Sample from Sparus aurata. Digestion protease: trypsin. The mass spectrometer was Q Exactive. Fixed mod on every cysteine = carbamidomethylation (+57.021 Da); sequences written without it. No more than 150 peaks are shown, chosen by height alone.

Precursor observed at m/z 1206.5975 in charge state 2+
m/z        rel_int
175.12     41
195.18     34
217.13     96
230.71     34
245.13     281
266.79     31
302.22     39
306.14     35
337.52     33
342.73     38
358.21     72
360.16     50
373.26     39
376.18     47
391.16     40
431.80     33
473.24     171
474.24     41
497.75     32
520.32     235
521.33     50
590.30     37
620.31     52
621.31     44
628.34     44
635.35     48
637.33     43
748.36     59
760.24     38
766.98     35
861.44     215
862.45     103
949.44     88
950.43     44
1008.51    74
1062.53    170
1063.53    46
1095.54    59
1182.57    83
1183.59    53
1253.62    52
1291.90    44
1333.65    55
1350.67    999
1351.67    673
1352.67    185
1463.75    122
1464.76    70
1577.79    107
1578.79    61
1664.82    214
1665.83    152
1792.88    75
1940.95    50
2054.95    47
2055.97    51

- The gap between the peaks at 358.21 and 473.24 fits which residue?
  A residue mass of 115.03, that of aspartate (D), matches the observed gap of 115.03.

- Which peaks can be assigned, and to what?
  {"175.12": "y1+ +R", "373.26": "y3+ +VV", "520.32": "y4+ +F", "635.35": "y5+ +D", "861.44": "y7+ +PE", "1008.51": "y8+ +F", "1095.54": "y9+ +S", "1182.57": "y10+ +S", "1253.62": "y11+ +A", "1350.67": "y12+ +P", "1463.75": "y13+ +L", "1577.79": "y14+ +N", "1664.82": "y15+ +S", "1792.88": "y16+ +Q", "245.13": "b2+ +PF", "358.21": "b3+ +I", "473.24": "b4+ +D", "620.31": "b5+ +F", "748.36": "b6+ +Q", "949.44": "b8+ +SN", "1062.53": "b9+ +L", "1333.65": "y12-NH3+", "217.13": "a2+", "376.18": "int. FID", "391.16": "int. DFQ", "474.24": "b4+ isotope", "521.33": "y4+ isotope", "862.45": "y7+ isotope", "1063.53": "b9+ isotope", "1351.67": "y12+ isotope", "1352.67": "y12+ 2nd isotope", "1464.76": "y13+ isotope", "1578.79": "y14+ isotope", "1665.83": "y15+ isotope"}

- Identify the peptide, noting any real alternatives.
  #1 PFIDFQSNLPASSFPEDFVVR	0.99

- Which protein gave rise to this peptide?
  D-dopachrome decarboxylase (ddt, A0A671V1Z6), residues 2 to 22.